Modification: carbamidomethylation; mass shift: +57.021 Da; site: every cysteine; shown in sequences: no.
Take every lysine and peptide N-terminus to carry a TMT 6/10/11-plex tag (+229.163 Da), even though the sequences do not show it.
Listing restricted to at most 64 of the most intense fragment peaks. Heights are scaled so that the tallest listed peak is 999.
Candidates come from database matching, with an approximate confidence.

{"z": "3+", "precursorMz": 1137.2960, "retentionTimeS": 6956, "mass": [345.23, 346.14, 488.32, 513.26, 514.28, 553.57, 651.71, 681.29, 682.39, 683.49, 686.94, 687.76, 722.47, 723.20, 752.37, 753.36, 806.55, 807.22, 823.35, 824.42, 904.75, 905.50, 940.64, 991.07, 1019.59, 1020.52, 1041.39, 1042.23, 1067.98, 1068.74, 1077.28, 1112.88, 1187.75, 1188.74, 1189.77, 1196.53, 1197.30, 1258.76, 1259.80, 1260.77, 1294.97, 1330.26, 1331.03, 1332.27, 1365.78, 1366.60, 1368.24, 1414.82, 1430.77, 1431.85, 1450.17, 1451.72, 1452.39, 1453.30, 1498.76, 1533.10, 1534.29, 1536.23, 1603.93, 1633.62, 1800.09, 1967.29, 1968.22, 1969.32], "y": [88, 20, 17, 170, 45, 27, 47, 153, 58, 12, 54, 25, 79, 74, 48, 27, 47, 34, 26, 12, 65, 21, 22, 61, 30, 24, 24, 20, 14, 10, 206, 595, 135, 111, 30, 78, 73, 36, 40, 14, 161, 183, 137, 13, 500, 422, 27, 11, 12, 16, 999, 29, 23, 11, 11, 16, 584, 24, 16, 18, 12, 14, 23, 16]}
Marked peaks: y3 = 345.23, y5 = 513.26, y7 = 681.29, y8 = 752.37, y9 = 823.35, y11 = 1019.59, y13 = 1187.75, y14 = 1258.76, y16 = 1430.77, b2 = 488.32, b4 = 682.39, b8 2+ = 553.57, b11 2+ = 686.94, b12 2+ = 722.47, b16 2+ = 904.75, b19 2+ = 1041.39, y5 isotope = 514.28, b4 isotope = 683.49, y8 isotope = 753.36, y9 isotope = 824.42, y13 isotope = 1188.74
Match: EEPPRPVAPVAAPAPVATTAAPAPVAAPAPAPTQ (firm)
Formula: C152[13C]4H250N39[15N]O45
Calculated monoisotopic mass: 3408.8608 Da
Bond coverage: 16 of 33
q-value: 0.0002
Protein match: Single-stranded TG1-3 DNA-binding protein (PAPYR_3937, A0ABQ8UKZ5)
Residues: 241-274
Organism: Paratrimastix pyriformis
Neutral mass: 3408.866 Da
Order not shown by the fragments: E1-E2, R5-A8, P9-A11, P13-V16, A17-T18, P22-A23, P24-V25, P28-A29, P30-A31, P32-Q34

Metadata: Sampled organism(s): Paratrimastix pyriformis. Sample conditions: material: cells; tmt channels: differential centrifugation subcellular fractions (LOPIT). Proteolytic enzyme: trypsin. Instrument and fragmentation method: Orbitrap Fusion, CID. Fragment m/z values are accurate only to about 0.5.